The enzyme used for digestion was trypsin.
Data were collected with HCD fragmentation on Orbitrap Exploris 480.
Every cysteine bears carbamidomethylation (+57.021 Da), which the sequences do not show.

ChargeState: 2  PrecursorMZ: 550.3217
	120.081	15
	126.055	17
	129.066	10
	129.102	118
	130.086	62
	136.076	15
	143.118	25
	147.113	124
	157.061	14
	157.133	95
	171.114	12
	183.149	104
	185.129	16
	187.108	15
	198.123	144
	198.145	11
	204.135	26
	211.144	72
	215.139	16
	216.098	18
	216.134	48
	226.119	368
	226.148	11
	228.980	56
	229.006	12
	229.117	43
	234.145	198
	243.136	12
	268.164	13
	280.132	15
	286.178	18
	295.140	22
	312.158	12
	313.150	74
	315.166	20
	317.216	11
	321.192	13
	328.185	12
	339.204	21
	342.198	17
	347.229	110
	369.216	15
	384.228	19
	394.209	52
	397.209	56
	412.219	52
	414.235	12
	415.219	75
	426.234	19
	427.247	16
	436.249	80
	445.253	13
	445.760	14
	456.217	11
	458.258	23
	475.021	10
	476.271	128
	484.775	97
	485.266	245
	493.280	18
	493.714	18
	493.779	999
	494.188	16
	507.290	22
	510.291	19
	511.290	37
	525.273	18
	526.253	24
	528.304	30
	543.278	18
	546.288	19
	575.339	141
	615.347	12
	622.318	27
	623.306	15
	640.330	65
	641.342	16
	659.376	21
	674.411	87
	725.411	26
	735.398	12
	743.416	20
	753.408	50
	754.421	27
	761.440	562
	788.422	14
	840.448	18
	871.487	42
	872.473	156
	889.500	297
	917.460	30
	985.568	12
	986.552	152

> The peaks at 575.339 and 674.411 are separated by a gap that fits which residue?
The distance between the peaks is 99.072, which fits the residue mass of valine (V), 99.068.

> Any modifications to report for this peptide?
No, none.

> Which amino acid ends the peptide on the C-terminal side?
Lysine [K].

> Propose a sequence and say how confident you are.
IPQSVVELSK
Estimated probability: 99%
Competing matches: -

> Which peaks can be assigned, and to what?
{"y1": 147.113, "y2": 234.145, "y3": 347.229, "y4": 476.271, "y5": 575.339, "y6": 674.411, "y7": 761.440, "y8": 889.500, "y8^2": 445.253, "y9": 986.552, "y9^2": 493.779, "b2": 211.144, "b3": 339.204, "b4": 426.234, "b7": 753.408, "y1-H2O": 129.102, "y1-NH3": 130.086, "y2-H2O": 216.134, "y4-H2O": 458.258, "y8-H2O": 871.487, "y8-NH3": 872.473, "y8-H2O^2": 436.249, "y9-H2O^2": 484.775, "y9-NH3^2": 485.266, "b3-H2O": 321.192, "b5-H2O": 507.290, "b7-H2O": 735.398, "a2": 183.149, "int(SV)": 187.108, "int(PQ-CO)": 198.123, "int(EL-CO)": 215.139, "int(QS)": 216.098, "int(PQ)": 226.119, "int(VE)": 229.117, "int(EL)": 243.136, "int(SVV-H2O)": 268.164, "int(SVV)": 286.178, "int(PQS-H2O)": 295.140, "int(PQS)": 313.150, "int(QSV)": 315.166, "int(VVE)": 328.185, "int(PQSV)": 412.219, "int(QSVV)": 414.235, "int(SVVE)": 415.219, "int(PQSVV)": 511.290, "int(PQSVVE)": 640.330}

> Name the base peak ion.
The peak at m/z 493.779 is y9^2: the last 9 residues (PQSVVELSK), charge 2+.

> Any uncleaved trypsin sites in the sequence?
None were missed.

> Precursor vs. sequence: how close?
That is an error of +0.3 ppm, since the calculated m/z is 550.3215.